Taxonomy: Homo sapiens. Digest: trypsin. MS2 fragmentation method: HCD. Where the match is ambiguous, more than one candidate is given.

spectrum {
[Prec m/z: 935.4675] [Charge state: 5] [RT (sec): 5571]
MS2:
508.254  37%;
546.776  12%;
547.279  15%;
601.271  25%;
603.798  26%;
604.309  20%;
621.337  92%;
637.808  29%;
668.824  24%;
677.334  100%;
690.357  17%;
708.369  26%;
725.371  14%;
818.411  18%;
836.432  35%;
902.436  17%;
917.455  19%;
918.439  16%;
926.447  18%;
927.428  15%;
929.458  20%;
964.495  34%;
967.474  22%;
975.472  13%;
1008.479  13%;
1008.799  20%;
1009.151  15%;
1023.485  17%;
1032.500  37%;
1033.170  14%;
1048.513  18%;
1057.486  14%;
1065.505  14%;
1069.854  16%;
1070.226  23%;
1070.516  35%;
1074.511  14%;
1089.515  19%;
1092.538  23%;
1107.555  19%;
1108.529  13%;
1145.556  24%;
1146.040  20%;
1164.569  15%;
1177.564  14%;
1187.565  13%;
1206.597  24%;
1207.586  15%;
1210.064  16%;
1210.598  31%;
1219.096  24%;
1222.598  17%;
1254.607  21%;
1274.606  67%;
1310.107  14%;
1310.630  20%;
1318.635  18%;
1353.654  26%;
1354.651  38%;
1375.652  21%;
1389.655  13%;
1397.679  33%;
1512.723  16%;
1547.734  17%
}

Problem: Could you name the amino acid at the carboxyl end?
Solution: Lysine, i.e. K.

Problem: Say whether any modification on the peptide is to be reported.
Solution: Yes, specifically oxidation on M36.

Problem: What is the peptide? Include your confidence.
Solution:
  HQELLSQQQNFILATQSAQAFLDQHGHNLTPEEQQM(ox)LQQK | 90%

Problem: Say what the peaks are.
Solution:
677.334: b11(2+)
621.337: b5
1274.606: y10
1354.651: b11 13C
508.254: b4
836.432: b7
964.495: b8
1397.679: y24(2+)
637.808: y10(2+)
708.369: b6
1353.654: b11
603.798: b10(2+)
1145.556: y19(2+)
668.824: b11-NH3(2+)
1219.096: y20(2+)
1206.597: b10
1092.538: b9
967.474: y16(2+)
1375.652: y11
1254.607: y21(2+)
604.309: b5-NH3
1107.555: y29(3+)
818.411: b7-H2O
1318.635: y22(2+)
1048.513: y8
690.357: b6-H2O
1547.734: y27(2+)
902.436: y7-NH3
1512.723: y39(3+)
1069.854: y28(3+)
1210.064: y20-H2O(2+)
547.279: b9(2+) 13C
1310.107: y22-NH3(2+)
1177.564: y9
725.371: b12-NH3(2+)
975.472: b17-NH3(2+)
1008.479: y26(3+)
546.776: b9(2+)

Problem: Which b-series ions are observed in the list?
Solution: b4, b5, b6, b7, b8, b9, b10 and b11.

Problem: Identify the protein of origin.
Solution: Microtubule-actin cross-linking factor 1, isoforms 1/2/3/4/5 (MACF1, Q9UPN3), residues 3816 to 3855.

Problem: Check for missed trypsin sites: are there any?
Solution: No.